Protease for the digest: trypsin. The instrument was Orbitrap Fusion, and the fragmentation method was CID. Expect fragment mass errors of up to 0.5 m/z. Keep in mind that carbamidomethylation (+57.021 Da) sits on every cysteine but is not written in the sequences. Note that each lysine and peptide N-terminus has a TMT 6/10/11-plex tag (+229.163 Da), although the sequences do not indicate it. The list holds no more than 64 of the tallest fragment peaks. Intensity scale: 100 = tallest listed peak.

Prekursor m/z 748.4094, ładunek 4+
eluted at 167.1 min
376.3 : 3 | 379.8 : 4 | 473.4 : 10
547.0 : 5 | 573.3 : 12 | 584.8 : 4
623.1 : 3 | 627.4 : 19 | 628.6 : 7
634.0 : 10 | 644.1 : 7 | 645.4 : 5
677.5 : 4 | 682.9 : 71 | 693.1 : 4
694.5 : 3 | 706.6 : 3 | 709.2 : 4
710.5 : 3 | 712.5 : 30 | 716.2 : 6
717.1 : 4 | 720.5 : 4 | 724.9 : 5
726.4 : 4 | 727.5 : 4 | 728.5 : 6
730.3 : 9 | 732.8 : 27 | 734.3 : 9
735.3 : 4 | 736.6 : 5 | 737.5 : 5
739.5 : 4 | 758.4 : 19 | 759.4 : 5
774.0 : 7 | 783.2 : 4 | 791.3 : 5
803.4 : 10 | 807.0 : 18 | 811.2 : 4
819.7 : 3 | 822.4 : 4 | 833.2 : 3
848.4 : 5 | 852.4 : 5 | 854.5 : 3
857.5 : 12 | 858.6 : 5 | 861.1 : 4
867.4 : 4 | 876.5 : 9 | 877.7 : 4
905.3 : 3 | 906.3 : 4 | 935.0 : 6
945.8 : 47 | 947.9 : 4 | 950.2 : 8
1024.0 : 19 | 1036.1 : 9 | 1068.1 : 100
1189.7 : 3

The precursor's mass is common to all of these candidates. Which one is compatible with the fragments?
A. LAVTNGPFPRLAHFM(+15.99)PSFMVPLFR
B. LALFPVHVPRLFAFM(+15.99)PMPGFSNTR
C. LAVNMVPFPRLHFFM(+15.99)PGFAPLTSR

C fits best.

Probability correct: 99%
Peak assignments: 473.4 y9^2 | 573.3 y5 | 627.4 b4 | 628.6 b4 iso1 | 634.0 b14^3 | 682.9 b15^3 | 734.3 b17^3 or b11^2 | 758.4 b5 | 759.4 b5 iso1 | 791.3 y7 | 803.4 b12^2 | 807.0 b19^3 | 848.4 y8 | 857.5 b6 | 858.6 b6 iso1 | 876.5 b13^2 | 945.8 y16^2 | 950.2 b14^2 | 1024.0 b15^2